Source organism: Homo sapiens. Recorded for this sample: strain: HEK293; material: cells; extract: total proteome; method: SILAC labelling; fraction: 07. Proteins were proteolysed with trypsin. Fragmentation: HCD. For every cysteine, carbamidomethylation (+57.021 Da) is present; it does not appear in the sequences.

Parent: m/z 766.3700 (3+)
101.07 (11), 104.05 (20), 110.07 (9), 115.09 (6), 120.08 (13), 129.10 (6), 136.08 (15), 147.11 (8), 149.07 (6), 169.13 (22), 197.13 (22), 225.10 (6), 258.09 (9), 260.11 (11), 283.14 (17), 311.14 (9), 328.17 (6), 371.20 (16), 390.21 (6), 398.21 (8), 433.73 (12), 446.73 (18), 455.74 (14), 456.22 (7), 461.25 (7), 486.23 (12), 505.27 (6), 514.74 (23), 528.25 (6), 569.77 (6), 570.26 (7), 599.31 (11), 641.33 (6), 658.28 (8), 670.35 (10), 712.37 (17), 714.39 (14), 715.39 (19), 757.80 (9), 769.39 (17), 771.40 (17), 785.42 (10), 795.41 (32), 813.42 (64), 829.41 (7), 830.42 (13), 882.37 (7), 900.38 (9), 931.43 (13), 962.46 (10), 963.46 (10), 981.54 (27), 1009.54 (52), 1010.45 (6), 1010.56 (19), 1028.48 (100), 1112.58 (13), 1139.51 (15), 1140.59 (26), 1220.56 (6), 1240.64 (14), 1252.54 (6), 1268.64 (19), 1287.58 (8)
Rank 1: AANRDLATPVMQPCTALDSHK as its M+1 isotope
ID confidence: 85%
Not ruled out: none of these [15%]
Modifications: only the fixed ones
Protein match: Gamma-taxilin (TXLNG, Q9NUQ3)
Residues: 467-487
Taxon: Homo sapiens
Stretches of unproven order: A1-D5, S19-H20
Marked peaks: 101.07 imm Q | 104.05 imm M | 110.07 imm H | 115.09 a2 | 129.10 y1-18 | 147.11 y1 | 169.13 internal PV-28 | 197.13 internal PV | 225.10 internal SH | 258.09 internal PC | 260.11 internal MQ | 328.17 internal PVM | 371.20 y3 | 398.21 b8-18^2+ | 446.73 b9-18^2+ | 455.74 b9^2+ | 456.22 internal PVMQ | 486.23 y4 | 505.27 b10^2+ | 514.74 y9^2+ | 528.25 b5 | 569.77 y10-18^2+ | 570.26 y10-17^2+ | 599.31 y5 | 641.33 b6 | 658.28 internal PCTALD | 670.35 y6 | 712.37 b7 | 771.40 y7 | 785.42 a8 | 795.41 b8-18 | 813.42 b8 | 931.43 y8 | 963.46 b18^2+ | 981.54 a10 | 1009.54 b10 | 1028.48 y9 | 1112.58 a11 | 1139.51 y10-17 | 1140.59 b11 | 1240.64 a12 | 1268.64 b12 | 1287.58 y11